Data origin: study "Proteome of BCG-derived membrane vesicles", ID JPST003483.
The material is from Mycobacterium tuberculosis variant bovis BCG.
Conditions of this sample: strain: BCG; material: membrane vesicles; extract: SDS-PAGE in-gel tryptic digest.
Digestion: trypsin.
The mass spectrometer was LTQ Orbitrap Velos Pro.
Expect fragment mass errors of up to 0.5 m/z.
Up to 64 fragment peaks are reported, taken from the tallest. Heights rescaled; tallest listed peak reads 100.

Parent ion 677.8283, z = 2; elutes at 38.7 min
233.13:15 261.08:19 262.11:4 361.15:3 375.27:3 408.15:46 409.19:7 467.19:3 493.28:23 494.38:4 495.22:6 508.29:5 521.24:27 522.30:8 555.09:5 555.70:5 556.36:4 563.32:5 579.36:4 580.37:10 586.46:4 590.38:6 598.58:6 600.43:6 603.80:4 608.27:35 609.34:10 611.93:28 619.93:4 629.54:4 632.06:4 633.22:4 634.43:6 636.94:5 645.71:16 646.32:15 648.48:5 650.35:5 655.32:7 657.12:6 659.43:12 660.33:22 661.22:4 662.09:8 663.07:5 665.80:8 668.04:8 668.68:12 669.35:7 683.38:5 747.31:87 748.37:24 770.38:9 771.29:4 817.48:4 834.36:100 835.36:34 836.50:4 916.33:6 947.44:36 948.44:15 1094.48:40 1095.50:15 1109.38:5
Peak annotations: 650.35 (y5) | 747.31 (y6) | 834.36 (y7) | 947.44 (y8) | 1094.48 (y9) | 261.08 (b2) | 408.15 (b3) | 608.27 (b5) | 590.38 (b5-H2O) | 233.13 (a2) | 493.28 (a4) | 521.24 (y4 or b4) | 668.68 (precursor-H2O^2+) | 409.19 (b3 isotope) | 609.34 (b5 isotope) | 748.37 (y6 isotope) | 835.36 (y7 isotope) | 948.44 (y8 isotope) | 1095.50 (y9 isotope)
Best match: PYFISPEQAM(ox)R, 99%
Precursor mass error: +2.5 ppm
Share of listed intensity explained: 65%
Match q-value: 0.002
Protein's organism: Mycobacterium tuberculosis
Neutral mass: 1353.642 Da